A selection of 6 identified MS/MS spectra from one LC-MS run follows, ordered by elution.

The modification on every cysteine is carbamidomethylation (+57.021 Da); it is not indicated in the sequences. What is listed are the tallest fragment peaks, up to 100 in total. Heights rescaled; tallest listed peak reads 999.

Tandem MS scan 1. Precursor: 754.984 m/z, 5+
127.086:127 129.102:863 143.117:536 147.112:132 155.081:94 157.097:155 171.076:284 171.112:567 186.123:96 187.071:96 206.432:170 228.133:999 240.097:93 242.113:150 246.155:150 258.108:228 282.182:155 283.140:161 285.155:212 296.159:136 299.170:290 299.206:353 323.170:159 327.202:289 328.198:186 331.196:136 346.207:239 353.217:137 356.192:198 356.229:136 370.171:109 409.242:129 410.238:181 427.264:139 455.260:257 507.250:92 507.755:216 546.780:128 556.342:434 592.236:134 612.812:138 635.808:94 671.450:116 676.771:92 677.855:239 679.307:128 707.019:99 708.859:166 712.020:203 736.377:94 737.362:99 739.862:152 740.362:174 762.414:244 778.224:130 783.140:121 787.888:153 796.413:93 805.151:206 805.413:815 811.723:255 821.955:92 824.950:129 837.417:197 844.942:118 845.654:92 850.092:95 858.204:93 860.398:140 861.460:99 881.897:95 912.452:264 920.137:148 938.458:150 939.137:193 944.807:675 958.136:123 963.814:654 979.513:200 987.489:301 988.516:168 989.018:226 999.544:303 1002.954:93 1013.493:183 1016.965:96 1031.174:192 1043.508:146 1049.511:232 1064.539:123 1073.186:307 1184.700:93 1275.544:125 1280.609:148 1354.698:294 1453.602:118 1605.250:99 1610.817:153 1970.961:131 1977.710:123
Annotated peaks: 147.11 is y1+ +K, 331.20 is y3+ +PS, 999.54 is y9+, 1354.70 is y13+, 677.86 is y13++, 805.41 is y16++ +PGT, 912.45 is y27+++, 944.81 is y28+++ +P, 963.81 is y29+++ +G, 987.49 is y30+++ +A, 1049.51 is y32+++ +GE, 1073.19 is y33+++ +A, 171.11 is b2+ +AV, 228.13 is b3+ +G, 327.20 is b4+ +V, 455.26 is b6+ +AG, 129.10 is y1-H2O+, 157.10 is y3-H2O++, 796.41 is y16-H2O++, 143.12 is a2+, 299.21 is a4+, 427.26 is a6+, 240.10 is int AGE-H2O, 258.11 is int AGE, 285.16 is int GVAG, 299.17 is int AGVA, 323.17 is int AGPP, 370.17 is int TPGN
Match: AVGVAGVAGEAGPPPEREGSGSTKPGTPGNSPSSQRLPSK
Reliability: 0.90
Calculated monoisotopic mass: 3769.8983 Da | From protein: DENN domain-containing protein 2B (DENND2B, P78524) | Order not shown by the fragments: A1-V2, A5-G6, G9-E10, P14-K24, P25-T27, P28-S31, P32-L37, P38-S39

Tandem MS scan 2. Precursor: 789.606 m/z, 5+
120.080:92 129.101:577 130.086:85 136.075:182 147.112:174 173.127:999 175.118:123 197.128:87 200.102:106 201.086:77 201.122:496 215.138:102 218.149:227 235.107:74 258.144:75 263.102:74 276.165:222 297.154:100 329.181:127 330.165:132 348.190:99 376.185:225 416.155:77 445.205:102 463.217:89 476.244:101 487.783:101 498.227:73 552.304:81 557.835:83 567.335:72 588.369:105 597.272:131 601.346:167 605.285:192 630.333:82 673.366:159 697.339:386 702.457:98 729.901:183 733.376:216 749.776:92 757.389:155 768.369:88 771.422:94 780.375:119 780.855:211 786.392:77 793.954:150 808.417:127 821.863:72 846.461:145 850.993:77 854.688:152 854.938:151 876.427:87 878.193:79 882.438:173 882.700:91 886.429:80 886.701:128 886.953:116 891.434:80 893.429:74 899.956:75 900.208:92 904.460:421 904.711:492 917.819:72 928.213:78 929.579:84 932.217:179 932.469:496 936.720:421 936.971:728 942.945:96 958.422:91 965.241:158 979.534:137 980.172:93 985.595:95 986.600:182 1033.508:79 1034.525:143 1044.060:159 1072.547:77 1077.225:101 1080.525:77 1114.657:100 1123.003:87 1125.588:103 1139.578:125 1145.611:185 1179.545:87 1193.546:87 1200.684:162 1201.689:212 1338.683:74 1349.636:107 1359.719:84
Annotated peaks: 175.12 is y1+ +R, 276.17 is y2+ +T, 476.24 is y4+ +AE, 605.29 is y5+ +E, 733.38 is y6+ +K, 846.46 is y7+ +L, 487.78 is y8++ +K, 552.30 is y9++ +E, 673.37 is y11++ +LE, 729.90 is y12++ +L, 793.95 is y13++ +K, 567.34 is y14+++ +I, 979.53 is y16++ +EE, 1044.06 is y17++ +E, 1125.59 is y18++ +Y, 980.17 is y24+++, 1034.53 is y25+++ +Y, 1077.23 is y26+++ +K, 201.12 is b2+ +SL, 330.17 is b3+ +E, 1123.00 is b19++, 1179.55 is b20++ +I, 1033.51 is b26+++, 173.13 is a2+, 329.18 is int KEA, 136.08 is imm(Y)
Match: SLEAQADKYSTKEDKYEEEIKLLEEKLKEAETR
Reliability: 0.99
Calculated monoisotopic mass: 3942.9950 Da | From protein: Tropomyosin beta chain (TPM2, P07951) | Order not shown by the fragments: S1-L2, A4-D7, S10-K15, L23-E24, A30-E31

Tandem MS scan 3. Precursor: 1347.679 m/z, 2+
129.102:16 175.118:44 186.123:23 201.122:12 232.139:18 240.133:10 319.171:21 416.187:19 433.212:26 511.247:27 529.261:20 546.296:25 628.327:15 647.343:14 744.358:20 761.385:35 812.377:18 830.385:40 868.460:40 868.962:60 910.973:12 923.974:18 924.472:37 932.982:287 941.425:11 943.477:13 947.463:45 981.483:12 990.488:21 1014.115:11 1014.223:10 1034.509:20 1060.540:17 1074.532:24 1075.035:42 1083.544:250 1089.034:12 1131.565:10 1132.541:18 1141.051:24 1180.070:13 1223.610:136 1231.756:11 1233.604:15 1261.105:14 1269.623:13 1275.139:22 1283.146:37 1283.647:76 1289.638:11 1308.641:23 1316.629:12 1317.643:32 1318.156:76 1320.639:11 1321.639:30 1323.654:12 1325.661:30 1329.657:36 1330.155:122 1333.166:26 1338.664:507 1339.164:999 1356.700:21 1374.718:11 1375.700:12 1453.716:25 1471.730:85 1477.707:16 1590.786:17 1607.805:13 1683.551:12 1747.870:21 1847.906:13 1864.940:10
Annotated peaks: 175.12 is y1+ +R, 232.14 is y2+ +G, 319.17 is y3+ +S, 433.21 is y4+ +N, 546.30 is y5+ +L, 647.34 is y6+ +T, 761.39 is y7+ +N, 947.46 is y8+ +W, 1060.54 is y9+ +I, 1223.61 is y10+ +Y, 1607.81 is y13+ +LRD, 868.46 is y14++ +K, 1864.94 is y15+ +E, 932.98 is y15++, 990.49 is y16++ +D, 1083.54 is y18++ +VS, 1141.05 is y19++ +D, 1233.60 is y21++ +GK, 1283.15 is y22++ +V, 529.26 is b5+, 628.33 is b6+ +V, 830.39 is b8+ +SD, 1356.70 is b12+, 1471.73 is b13+ +D, 1747.87 is b15+ +YI, 1075.04 is b18++ +WNT, 1131.57 is b19++ +L, 416.19 is y4-NH3+, 744.36 is y7-NH3+, 1320.64 is y11-H2O+, 1477.71 is y12-NH3+, 1590.79 is y13-NH3+, 1847.91 is y15-NH3+, 923.97 is y15-H2O++, 924.47 is y15-NH3++, 981.48 is y16-H2O++, 1074.53 is y18-H2O++, 1132.54 is y19-NH3++, 511.25 is b5-H2O+, 812.38 is b8-H2O+, 941.43 is b9-H2O+, 1453.72 is b13-H2O+, 1180.07 is b20-NH3++, 201.12 is a2+, 1338.66 is parent-H2O++, 1339.16 is parent-NH3++, 186.12 is int GK, 868.96 is y14++ isotope, 1283.65 is y22++ isotope
Match: EVGKDVSDEKLRDYIWNTLNSGR
Reliability: 0.99
Calculated monoisotopic mass: 2693.3409 Da | From protein: Citrate synthase, mitochondrial (CS, O75390) | Order not shown by the fragments: G3-K4, L11-R12

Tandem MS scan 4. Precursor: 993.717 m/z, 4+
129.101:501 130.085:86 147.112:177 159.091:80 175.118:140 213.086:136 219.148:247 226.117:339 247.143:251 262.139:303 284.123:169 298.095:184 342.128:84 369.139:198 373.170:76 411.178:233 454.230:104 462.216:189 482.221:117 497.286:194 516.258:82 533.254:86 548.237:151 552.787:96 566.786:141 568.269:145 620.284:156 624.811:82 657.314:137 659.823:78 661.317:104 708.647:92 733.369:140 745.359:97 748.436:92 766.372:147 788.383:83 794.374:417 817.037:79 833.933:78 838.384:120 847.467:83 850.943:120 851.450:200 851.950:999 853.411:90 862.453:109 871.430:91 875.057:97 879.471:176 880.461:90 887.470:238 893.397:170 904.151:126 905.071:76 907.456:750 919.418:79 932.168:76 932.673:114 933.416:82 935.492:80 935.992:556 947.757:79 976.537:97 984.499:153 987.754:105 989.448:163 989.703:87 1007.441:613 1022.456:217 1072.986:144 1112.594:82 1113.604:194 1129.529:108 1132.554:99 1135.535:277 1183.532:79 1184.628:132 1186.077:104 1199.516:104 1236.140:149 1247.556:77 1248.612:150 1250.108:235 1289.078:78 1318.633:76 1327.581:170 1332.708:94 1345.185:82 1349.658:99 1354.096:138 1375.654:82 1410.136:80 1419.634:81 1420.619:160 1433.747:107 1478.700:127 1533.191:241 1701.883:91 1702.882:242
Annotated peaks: 147.11 is y1+ +K, 262.14 is y2+ +D, 462.22 is y4+ +AE, 533.25 is y5+ +A, 620.28 is y6+ +S, 733.37 is y7+ +L, 893.40 is y8+ +C, 1007.44 is y9+ +N, 1135.54 is y10+ +K, 568.27 is y10++, 1248.61 is y11+ +I, 624.81 is y11++, 1349.66 is y12+ +T, 1478.70 is y13+ +E, 1327.58 is y23++, 1420.62 is y24++ +W, 1533.19 is y26++ +PQ, 1022.46 is y26+++, 932.17 is y31++++, 247.14 is b2+ +FV, 497.29 is b4+ +IH, 657.31 is b5+ +C, 794.37 is b6+ +H, 907.46 is b7+ +I, 454.23 is b7++, 1132.55 is b9+ +PQ, 566.79 is b9++, 1318.63 is b10+ +W, 659.82 is b10++, 1375.65 is b11+ +G, 853.41 is b14++ +SDK, 933.42 is b15++ +C, 708.65 is b17+++ +EE, 1247.56 is b20++ +QLE, 875.06 is b21+++ +E, 129.10 is y1-H2O+, 130.09 is y1-NH3+, 373.17 is y3-H2O+, 1354.10 is b22-NH3++, 1410.14 is b23-H2O++, 219.15 is a2+, 766.37 is a6+, 989.45 is parent-NH3++++, 226.12 is int PQ, 298.10 is int HC, 411.18 is int IHC, 516.26 is int IKNC, 548.24 is int IHCH, 159.09 is imm(W), 989.70 is parent-NH3++++ isotope
Match: FVIHCHIPQWGSDKCEEQLEETIKNCLSAAEDK
Reliability: 0.99
Calculated monoisotopic mass: 3970.8288 Da | From protein: Core histone macro-H2A.2 (MACROH2A2, Q9P0M6) | Order not shown by the fragments: F1-V2, I3-H4, P8-Q9, S12-K14, Q18-E20, A30-E31

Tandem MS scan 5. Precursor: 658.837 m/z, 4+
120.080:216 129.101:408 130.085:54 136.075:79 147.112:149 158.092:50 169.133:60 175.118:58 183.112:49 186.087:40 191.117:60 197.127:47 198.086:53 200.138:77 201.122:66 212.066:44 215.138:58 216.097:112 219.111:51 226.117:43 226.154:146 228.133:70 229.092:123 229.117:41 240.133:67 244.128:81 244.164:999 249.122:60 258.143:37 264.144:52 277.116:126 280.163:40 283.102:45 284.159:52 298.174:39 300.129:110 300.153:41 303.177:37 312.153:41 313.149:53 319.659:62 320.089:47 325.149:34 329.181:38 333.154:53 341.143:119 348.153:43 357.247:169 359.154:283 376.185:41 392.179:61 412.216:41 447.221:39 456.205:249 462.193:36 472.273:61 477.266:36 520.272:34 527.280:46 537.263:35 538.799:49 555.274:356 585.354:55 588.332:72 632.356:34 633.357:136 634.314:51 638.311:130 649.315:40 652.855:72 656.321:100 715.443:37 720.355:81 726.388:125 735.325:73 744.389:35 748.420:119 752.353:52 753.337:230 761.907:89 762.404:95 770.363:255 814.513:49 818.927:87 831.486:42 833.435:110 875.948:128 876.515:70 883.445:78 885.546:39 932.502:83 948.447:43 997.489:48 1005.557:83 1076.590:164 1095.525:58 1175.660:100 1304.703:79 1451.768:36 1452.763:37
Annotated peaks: 147.11 is y1+ +K, 244.16 is y2+ +P, 357.25 is y3+ +I, 472.27 is y4+ +D, 585.35 is y5+ +L, 748.42 is y6+ +Y, 876.52 is y7+ +K, 1005.56 is y8+ +E, 1076.59 is y9+ +A, 538.80 is y9++, 1175.66 is y10+ +V, 588.33 is y10++, 1304.70 is y11+ +E, 652.86 is y11++, 1451.77 is y12+ +F, 726.39 is y12++, 761.91 is y13++ +A, 129.10 is y1-H2O+, 130.09 is y1-NH3+, 226.15 is y2-H2O+, 770.36 is b14-NH3++, 258.14 is a2+, 300.15 is int EVA, 329.18 is int LNT, 348.15 is int AFE, 376.19 is int FEV, 392.18 is int YLD, 447.22 is int AFEV, 520.27 is int KYLD, 120.08 is imm(F), 136.08 is imm(Y), 762.40 is y13++ isotope, 1452.76 is y12+ isotope
Match: (ac)-KDDPIGNLNTAFEVAEKYLDIPK
Reliability: 0.85
Also possible: K(ac)DDPIGNLNTAFEVAEKYLDIPK, probability 0.05
Calculated monoisotopic mass: 2631.3432 Da | From protein: Alpha-actinin-3 (ACTN3, Q08043) | Order not shown by the fragments: K1-T10

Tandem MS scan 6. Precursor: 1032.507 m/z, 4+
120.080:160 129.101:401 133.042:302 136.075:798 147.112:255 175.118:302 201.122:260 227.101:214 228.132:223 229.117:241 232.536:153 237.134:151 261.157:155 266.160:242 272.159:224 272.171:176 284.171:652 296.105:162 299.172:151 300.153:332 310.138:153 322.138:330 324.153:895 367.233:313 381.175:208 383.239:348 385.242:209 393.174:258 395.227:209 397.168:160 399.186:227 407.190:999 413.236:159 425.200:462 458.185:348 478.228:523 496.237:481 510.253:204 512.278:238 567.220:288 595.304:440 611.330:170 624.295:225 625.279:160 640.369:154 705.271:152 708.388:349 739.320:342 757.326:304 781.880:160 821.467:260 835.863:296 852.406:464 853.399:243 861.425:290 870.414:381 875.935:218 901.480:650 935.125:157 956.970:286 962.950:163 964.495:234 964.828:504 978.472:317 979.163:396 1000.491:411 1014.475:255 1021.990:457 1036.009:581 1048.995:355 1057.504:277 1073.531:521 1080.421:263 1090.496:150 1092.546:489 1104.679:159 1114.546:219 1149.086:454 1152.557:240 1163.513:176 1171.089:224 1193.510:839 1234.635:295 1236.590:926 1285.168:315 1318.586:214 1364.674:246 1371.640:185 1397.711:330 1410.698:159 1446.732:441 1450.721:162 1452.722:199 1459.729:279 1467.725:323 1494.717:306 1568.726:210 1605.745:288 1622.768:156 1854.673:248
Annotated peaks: 147.11 is y1+ +K, 284.17 is y2+ +H, 383.24 is y3+ +V, 512.28 is y4+ +E, 640.37 is y5+ +K, 901.48 is y7+ +FN, 1073.53 is y9+ +GD, 1236.59 is y10+ +Y, 1494.72 is y12+ +SK(carb), 1622.77 is y13+ +Q, 861.43 is y14++ +V, 978.47 is y16++ +YA, 1021.99 is y17++ +S, 1057.50 is y18++ +A, 1467.73 is y26++, 300.15 is b3+ +EGI, 413.24 is b4+ +L, 757.33 is b7+ +NDD, 870.41 is b8+ +I, 1193.51 is b10+ +YC, 129.10 is y1-H2O+, 266.16 is y2-H2O+, 1605.75 is y13-NH3+, 1049.00 is y18-NH3++, 1410.70 is y25-NH3++, 395.23 is b4-H2O+, 510.25 is b5-NH3+, 624.30 is b6-H2O+, 625.28 is b6-NH3+, 739.32 is b7-H2O+, 852.41 is b8-H2O+, 853.40 is b8-NH3+, 272.16 is a3+, 385.24 is a4+, 322.14 is int ASY, 324.15 is int PPE, 393.17 is int ASYA, 399.19 is int PETA, 425.20 is int PPET, 458.19 is int LNDD, 496.24 is int PPETA, 595.30 is int PPETAV, 611.33 is int PETAVL, 120.08 is imm(F), 133.04 is imm(C(cam)), 136.08 is imm(Y)
Match: EGILNDDIYCPPETAVLLASYAVQSK(carb)YGDFNKEVHK
Reliability: 0.99
Calculated monoisotopic mass: 4125.9994 Da | From protein: Moesin (MSN, P26038) | Order not shown by the fragments: E1-I3, N5-D7, Y9-C10, P11-L18, Y21-A22, S25-K26, G28-D29, F30-N31

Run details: The sample was sourced from Homo sapiens. Conditions of this sample: clinical group: histologically normal; time: fetal; material: testis; extract: basic reversed-phase peptide fractionation; method: basic reversed-phase fractionation, LTQ Orbitrap Elite; fraction: 24. Proteolysis: trypsin. MS2 fragmentation method: HCD.